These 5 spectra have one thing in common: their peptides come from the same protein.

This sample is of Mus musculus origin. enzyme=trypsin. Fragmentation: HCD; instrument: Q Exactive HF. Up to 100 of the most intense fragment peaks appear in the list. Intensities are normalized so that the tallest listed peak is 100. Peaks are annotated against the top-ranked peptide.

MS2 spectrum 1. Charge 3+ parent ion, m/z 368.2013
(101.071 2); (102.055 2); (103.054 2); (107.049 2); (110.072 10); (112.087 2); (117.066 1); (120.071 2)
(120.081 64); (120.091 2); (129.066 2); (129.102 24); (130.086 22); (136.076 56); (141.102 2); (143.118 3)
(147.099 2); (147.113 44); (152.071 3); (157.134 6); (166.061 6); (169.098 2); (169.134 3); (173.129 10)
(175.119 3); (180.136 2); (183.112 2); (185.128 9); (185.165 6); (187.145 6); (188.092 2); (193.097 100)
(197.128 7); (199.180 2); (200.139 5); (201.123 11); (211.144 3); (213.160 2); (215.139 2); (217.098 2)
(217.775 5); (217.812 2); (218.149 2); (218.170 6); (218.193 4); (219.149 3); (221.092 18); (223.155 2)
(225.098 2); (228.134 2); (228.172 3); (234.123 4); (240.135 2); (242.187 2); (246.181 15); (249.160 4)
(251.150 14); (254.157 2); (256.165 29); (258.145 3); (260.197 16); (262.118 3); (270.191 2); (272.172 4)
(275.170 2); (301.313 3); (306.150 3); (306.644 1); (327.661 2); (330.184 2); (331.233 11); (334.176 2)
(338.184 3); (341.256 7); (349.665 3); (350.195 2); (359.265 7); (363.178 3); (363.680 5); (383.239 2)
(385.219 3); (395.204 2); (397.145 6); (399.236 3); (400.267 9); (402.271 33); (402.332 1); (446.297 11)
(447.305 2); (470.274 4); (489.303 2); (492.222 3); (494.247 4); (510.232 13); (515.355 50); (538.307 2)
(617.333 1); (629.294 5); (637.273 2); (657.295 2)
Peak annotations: 110.072 = imm. H, 120.081 = imm. F, 129.102 = y1-H2O, 130.086 = y1-NH3, 147.113 = y1, 180.136 = y3^2, 215.139 = y4-NH3^2, 223.155 = a2, 228.172 = y2-H2O, 246.181 = y2, 251.150 = b2, 338.184 = b3, 341.256 = y3-H2O, 359.265 = y3, 395.204 = b4, 397.145 = internal-HSGD, 446.297 = y4, 492.222 = b5-H2O, 510.232 = b5, 657.295 = b6
Candidates: {"IHSGDFSLVK": 0.99}

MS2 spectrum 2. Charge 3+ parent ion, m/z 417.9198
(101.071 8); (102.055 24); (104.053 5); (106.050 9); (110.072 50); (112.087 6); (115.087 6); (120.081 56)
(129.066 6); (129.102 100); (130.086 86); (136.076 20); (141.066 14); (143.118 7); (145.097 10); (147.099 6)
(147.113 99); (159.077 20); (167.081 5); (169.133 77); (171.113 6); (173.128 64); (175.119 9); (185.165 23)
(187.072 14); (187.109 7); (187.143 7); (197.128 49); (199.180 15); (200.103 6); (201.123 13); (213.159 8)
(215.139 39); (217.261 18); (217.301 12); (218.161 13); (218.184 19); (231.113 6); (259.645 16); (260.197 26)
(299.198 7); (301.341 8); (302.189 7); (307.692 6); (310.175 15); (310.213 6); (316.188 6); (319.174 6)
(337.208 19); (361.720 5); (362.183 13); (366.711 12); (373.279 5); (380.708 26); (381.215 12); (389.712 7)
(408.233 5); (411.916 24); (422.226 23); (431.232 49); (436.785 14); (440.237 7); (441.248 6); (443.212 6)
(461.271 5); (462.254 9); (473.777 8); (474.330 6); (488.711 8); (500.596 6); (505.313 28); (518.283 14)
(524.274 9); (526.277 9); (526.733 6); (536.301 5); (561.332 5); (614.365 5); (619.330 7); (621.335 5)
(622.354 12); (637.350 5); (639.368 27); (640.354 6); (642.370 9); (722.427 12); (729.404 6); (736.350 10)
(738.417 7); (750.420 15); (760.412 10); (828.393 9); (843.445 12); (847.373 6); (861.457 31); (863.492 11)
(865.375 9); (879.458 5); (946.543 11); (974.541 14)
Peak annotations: 102.055 = a1, 110.072 = imm. H, 112.087 = imm. R-NH3, 129.102 = y1-H2O, 130.086 = y1-NH3, 147.113 = y1, 187.143 = y3^2, 215.139 = a2, 259.645 = b4-H2O^2, 260.197 = y2, 302.189 = y5^2, 316.188 = b5-H2O^2, 337.208 = y8^3, 362.183 = b3-H2O, 373.279 = y3, 380.708 = b6-H2O^2, 389.712 = b6^2, 411.916 = precursor-H2O^3, 431.232 = b7-H2O^2, 436.785 = y7^2, 440.237 = b7^2, 474.330 = y4, 505.313 = y8^2, 518.283 = b4-H2O, 536.301 = b4, 760.412 = b6-H2O, 861.457 = b7-H2O, 879.458 = b7, 974.541 = b8-H2O
Candidates: {"ELHRLETILK": 0.99}

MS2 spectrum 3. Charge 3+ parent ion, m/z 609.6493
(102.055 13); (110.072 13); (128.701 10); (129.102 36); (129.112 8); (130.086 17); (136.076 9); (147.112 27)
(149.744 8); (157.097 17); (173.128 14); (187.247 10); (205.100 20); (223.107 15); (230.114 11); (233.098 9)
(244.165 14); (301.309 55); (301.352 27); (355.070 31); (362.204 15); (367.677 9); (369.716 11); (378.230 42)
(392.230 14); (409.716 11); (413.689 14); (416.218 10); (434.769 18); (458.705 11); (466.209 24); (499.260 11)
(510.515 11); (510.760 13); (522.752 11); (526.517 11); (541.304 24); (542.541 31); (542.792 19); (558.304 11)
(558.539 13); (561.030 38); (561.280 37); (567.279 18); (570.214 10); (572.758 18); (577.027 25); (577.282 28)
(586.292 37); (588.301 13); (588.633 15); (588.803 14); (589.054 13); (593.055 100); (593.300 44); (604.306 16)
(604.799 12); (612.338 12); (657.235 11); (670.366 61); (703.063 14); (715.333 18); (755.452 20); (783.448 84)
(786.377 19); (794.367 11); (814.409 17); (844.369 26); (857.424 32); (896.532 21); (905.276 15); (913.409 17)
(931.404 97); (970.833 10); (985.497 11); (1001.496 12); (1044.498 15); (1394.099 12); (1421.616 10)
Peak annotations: 102.055 = imm. E, 110.072 = imm. H, 129.102 = y1-H2O, 129.112 = imm. R, 130.086 = y1-NH3, 147.112 = y1, 173.128 = a2, 362.204 = y4, 392.230 = b7^2, 413.689 = y8-H2O^2, 466.209 = y9^2, 499.260 = y5, 522.752 = y10^2, 586.292 = y6, 670.366 = b6, 715.333 = y7, 755.452 = a7, 783.448 = b7, 844.369 = y8, 857.424 = y16^2, 896.532 = b8, 913.409 = y9-H2O, 931.404 = y9, 1044.498 = y10
Candidates: {"LSQRGQLLSEESHSAGK": 0.99}

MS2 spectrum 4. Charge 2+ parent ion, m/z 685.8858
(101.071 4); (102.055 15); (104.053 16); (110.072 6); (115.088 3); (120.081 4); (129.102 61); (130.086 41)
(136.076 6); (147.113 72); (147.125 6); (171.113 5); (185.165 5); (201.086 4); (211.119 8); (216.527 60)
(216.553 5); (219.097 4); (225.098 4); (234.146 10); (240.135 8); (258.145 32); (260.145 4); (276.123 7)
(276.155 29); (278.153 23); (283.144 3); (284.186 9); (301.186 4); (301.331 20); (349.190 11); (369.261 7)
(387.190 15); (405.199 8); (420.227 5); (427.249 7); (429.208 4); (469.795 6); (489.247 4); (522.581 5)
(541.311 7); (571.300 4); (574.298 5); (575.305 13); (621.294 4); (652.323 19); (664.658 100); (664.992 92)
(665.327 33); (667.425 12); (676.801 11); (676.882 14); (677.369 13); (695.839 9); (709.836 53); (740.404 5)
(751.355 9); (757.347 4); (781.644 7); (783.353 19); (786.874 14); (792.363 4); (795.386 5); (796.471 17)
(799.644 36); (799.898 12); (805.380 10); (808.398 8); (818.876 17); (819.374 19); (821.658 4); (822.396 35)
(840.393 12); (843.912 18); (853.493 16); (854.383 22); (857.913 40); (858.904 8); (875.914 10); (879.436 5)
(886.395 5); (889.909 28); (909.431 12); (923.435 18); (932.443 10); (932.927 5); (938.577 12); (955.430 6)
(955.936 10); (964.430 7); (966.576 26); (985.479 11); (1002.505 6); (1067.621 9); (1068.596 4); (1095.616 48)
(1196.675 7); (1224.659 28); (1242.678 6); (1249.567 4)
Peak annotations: 101.071 = imm. Q, 102.055 = imm. E, 129.102 = y1-H2O, 130.086 = y1-NH3, 147.113 = y1, 185.165 = a2, 258.145 = y2-H2O, 276.155 = y2, 369.261 = b3, 387.190 = y3-H2O, 405.199 = y3, 427.249 = b8^2, 571.300 = y10-NH3^2, 575.305 = y5, 667.425 = b6, 676.882 = precursor-H2O^2, 677.369 = precursor-NH3^2, 796.471 = b7, 853.493 = b8, 938.577 = a9, 966.576 = b9, 985.479 = y9-NH3, 1002.505 = y9, 1067.621 = a10, 1095.616 = b10, 1224.659 = b11
Candidates: {"VLRVAQEGLEEK": 0.99}

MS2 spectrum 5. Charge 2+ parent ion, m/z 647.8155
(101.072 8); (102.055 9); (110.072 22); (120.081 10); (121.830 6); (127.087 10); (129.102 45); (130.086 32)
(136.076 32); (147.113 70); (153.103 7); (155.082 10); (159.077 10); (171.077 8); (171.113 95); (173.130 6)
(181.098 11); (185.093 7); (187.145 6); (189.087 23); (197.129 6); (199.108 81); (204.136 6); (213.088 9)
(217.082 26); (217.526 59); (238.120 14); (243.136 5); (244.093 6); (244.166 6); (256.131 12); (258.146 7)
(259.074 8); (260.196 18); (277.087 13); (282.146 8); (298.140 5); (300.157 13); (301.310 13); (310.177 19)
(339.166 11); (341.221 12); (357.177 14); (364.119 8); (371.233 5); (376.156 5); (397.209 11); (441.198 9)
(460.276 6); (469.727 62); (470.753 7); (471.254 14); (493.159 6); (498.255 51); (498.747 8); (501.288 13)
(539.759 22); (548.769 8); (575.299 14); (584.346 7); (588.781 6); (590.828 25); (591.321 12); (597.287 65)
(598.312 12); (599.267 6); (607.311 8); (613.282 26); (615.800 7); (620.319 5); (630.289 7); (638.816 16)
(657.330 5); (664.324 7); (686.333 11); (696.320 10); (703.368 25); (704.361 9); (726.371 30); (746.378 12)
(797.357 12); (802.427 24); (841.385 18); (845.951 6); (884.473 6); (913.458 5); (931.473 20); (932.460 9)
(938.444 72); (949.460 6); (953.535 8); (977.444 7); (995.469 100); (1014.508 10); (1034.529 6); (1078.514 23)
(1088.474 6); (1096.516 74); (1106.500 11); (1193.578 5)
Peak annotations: 127.087 = internal-GP-CO, 129.102 = y1-H2O, 130.086 = y1-NH3, 136.076 = imm. Y, 147.113 = y1, 155.082 = internal-GP, 159.077 = internal-TG, 171.077 = internal-TS-H2O, 171.113 = a2, 181.098 = b2-H2O, 185.093 = internal-PD-CO, 189.087 = internal-TS, 199.108 = b2, 213.088 = internal-PD, 217.082 = internal-DT, 238.120 = internal-PTG-H2O, 256.131 = internal-PTG, 282.146 = b3-H2O, 300.157 = b3, 310.177 = y2, 339.166 = b4-H2O, 357.177 = b4, 397.209 = y3, 441.198 = internal-PDLD, 469.727 = y8^2, 498.255 = y4, 539.759 = y10-H2O^2, 588.781 = y11-NH3^2, 597.287 = y11^2, 613.282 = y5, 664.324 = b7-H2O, 726.371 = y6, 841.385 = y7, 938.444 = y8, 995.469 = y9, 1078.514 = y10-H2O, 1096.516 = y10, 1193.578 = y11
Candidates: {"TPTGPDLDTSYK": 0.90}

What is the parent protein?
Nesprin-1 (Syne1, Q6ZWR6).